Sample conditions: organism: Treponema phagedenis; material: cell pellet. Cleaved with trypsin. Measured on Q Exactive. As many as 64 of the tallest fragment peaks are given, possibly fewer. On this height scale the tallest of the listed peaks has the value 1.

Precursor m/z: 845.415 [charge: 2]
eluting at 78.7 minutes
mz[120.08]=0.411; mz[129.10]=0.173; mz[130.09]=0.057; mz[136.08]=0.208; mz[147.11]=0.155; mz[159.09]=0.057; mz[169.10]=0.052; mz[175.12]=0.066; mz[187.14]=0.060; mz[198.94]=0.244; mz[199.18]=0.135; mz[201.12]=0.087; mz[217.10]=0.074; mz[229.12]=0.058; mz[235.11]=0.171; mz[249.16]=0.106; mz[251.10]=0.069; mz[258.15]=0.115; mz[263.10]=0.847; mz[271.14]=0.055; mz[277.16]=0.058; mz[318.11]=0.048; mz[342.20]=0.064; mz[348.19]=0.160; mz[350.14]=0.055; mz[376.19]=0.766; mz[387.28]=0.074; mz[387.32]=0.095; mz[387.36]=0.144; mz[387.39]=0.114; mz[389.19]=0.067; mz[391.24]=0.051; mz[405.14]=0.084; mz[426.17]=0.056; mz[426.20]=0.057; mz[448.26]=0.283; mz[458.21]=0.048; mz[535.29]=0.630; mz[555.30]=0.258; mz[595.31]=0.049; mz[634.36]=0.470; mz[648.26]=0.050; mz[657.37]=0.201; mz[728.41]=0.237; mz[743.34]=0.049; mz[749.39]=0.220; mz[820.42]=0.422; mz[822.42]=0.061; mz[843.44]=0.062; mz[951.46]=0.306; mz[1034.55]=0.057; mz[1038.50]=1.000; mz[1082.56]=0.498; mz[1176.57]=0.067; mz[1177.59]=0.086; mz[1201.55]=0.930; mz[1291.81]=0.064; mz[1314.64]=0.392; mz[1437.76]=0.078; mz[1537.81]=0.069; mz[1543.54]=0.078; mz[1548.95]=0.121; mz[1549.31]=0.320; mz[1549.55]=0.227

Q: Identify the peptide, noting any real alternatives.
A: FDIIYSMADVSGLMK
Confidence in the match: secure, 99%

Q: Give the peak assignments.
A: 147.11 y1+, 391.24 y3+, 448.26 y4+, 535.29 y5+, 634.36 y6+, 749.39 y7+, 820.42 y8+, 951.46 y9+, 1038.50 y10+, 1201.55 y11+, 1314.64 y12+, 263.10 b2+, 376.19 b3+, 129.10 y1-H2O+, 130.09 y1-NH3+, 235.11 a2+, 348.19 a3+, 201.12 internal DI-CO, 229.12 internal DI, 249.16 internal IY-CO, 251.10 internal YS, 258.15 internal SGL, 277.16 internal IY, 318.11 internal MAD, 342.20 internal DII, 389.19 internal SGLM, 405.14 internal SMAD, 120.08 immonium F, 136.08 immonium Y

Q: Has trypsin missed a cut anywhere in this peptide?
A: None.

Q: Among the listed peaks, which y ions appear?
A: y1, y3, y4, y5, y6, y7, y8, y9, y10, y11 and y12.

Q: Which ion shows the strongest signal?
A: At m/z 1038.50 the ion is y10+, which denotes the last 10 residues (SMADVSGLMK), charge 1+.

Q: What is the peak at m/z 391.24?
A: The peak at m/z 391.24 is y3+: the last 3 residues (LMK), charge 1+.